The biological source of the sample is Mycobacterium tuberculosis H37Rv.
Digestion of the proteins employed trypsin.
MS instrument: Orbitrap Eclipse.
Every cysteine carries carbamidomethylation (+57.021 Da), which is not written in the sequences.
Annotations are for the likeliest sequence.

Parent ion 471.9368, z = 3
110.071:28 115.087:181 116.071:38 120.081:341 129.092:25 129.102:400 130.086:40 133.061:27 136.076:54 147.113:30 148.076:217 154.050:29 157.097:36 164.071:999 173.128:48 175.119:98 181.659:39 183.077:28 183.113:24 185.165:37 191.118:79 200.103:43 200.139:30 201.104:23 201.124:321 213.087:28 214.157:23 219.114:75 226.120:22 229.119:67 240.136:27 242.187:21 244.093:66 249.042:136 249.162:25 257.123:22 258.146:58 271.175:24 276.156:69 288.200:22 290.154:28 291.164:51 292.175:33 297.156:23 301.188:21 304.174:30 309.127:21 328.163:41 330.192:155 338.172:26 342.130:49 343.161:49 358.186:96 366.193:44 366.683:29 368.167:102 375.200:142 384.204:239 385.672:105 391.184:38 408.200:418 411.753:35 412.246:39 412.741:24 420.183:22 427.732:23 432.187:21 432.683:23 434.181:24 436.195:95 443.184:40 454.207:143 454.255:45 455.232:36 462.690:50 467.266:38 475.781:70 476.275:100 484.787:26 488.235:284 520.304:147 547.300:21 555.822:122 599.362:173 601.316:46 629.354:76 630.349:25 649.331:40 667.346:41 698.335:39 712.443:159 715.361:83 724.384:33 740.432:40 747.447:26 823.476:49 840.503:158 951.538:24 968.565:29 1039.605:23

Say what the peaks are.
129.102 a2, 120.081 F immonium, 599.362 y5, 712.443 y6, 840.503 y7, 520.304 y9 2+, 375.200 b4, 555.822 y10 2+, 476.275 y8-NH3 2+, 175.119 y1, 629.354 y11 2+, 823.476 y7-NH3, 328.163 internal AQQ, 412.246 y7-NH3 2+, 157.097 b2, 968.565 y8, 484.787 y8 2+, 951.538 y8-NH3, 1039.605 y9, 297.156 internal PQA, 547.300 y10-NH3 2+

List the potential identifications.
GVFAAQQIKPQAR
Match probability: 99%

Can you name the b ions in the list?
b2 and b4.